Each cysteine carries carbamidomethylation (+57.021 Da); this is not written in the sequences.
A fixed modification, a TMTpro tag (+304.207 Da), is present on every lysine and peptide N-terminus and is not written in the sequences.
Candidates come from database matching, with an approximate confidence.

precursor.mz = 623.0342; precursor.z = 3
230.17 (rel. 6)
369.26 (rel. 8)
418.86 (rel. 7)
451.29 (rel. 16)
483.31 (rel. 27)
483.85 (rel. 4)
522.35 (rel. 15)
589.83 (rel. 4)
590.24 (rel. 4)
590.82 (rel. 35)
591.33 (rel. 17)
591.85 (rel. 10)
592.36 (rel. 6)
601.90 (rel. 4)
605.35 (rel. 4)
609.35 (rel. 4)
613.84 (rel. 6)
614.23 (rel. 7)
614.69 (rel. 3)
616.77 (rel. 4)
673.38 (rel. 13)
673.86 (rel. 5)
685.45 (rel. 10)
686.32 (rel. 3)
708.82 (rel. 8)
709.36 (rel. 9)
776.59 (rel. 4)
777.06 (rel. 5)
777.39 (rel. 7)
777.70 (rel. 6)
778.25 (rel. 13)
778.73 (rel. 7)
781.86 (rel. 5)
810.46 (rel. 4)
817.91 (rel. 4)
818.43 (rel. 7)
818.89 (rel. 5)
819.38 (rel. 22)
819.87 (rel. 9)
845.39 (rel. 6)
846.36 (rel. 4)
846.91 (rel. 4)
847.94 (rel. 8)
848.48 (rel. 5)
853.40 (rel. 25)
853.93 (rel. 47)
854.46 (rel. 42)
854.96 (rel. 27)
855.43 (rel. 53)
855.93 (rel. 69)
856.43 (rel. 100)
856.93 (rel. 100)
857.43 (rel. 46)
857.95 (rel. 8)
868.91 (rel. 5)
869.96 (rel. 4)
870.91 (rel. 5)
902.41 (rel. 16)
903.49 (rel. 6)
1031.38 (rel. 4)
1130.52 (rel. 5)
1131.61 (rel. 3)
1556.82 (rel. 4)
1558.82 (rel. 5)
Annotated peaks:
451.29  y1 +K
522.35  y2 +A
685.45  y3 +Y
845.39  y4 +C
902.41  y5 +G
1031.38  y6 +E
1130.52  y7 +V
369.26  b1(2+) +K
418.86  b2(2+) +V
483.31  b3(2+) +E
673.38  b6(2+) +GCY
708.82  b7(2+) +A
819.38  b2-NH3
686.32  y3+i
846.36  y4+i
903.49  y5+i
1131.61  y7+i
Leading candidate: KVEGCYAK (good)
Matched intensity: 18%
Bonds covered: 7 of 7
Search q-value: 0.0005
Protein match: Leukocyte surface antigen CD53 (CD53, P19397)
Protein's organism: Homo sapiens
Observed mass: 1866.081 Da
Residues the ladder does not order: none

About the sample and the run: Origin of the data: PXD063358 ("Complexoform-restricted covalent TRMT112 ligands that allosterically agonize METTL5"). Derived from Homo sapiens. The sample: strain: Ramos; material: cells; extract: streptavidin enrichment of probe-labelled proteins (protein-directed ABPP); method: TMT multiplex, MS3, Orbitrap; multiplexed conditions: DMSO or competitors FWG-1A, FWG-1B, FWG-2A, FWG-2B (50 µM, 3 h) followed by alkyne probes FWG-3A, FWG-3B, FWG-4A, FWG-4B (10 µM, 1 h); fraction: 09. The peptides result from digestion with trypsin. Fragmentation = CID. The fragment scans are low resolution (about ±0.5 m/z).